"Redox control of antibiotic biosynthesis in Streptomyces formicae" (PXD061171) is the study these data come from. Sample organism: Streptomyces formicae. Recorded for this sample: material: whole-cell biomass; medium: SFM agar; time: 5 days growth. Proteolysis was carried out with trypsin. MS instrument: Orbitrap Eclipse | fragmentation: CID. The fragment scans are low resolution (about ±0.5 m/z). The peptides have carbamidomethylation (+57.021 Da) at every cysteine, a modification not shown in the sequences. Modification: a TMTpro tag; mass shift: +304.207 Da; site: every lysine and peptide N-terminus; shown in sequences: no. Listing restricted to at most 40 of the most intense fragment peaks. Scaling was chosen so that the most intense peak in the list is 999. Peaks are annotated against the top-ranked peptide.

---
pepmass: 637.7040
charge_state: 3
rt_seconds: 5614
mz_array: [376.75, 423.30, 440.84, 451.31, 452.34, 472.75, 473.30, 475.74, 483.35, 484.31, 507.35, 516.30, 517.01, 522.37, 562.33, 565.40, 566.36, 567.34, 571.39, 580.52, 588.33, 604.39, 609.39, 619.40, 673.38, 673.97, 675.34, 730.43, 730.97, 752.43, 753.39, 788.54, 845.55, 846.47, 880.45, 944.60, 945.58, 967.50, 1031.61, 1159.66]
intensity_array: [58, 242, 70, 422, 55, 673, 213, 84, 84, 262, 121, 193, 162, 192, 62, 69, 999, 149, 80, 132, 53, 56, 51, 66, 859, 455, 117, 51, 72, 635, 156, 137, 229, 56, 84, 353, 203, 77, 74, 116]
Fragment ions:
- y1 +K, 451.31
- y2 +D, 566.36
- y3 +W, 752.43
- y3^2, 376.75
- y4 +Q, 880.45
- y4^2, 440.84
- y5 +S, 967.50
- y5^2, 484.31
- y7^2 +GV, 562.33
- b2 +WI, 604.39
- b3 +A, 675.34
- b4 +L, 788.54
- b5 +G, 845.55
- b5^2, 423.30
- b6 +V, 944.60
- b6^2, 472.75
- b7 +S, 1031.61
- b7^2, 516.30
- b8 +Q, 1159.66
- b8^2, 580.52
- b9^2 +W, 673.38
- b10^2 +D, 730.97
- b7-H2O^2, 507.35
- b8-H2O^2, 571.39
- y5-NH3^2 or y5-H2O^2, 475.74
- y1 iso1, 452.34
- y2 iso1, 567.34
- y3 iso1, 753.39
- b5 iso1, 846.47
- b6 iso1, 945.58
Best hit: WIALGVSQWDK, 0.99
Mods: only the fixed ones | Formula: C78[13C]14H141N17[15N]4O22 | Mass error: -0.5 ppm | Matched intensity: 83% | Precursor neutral mass: 1910.090 Da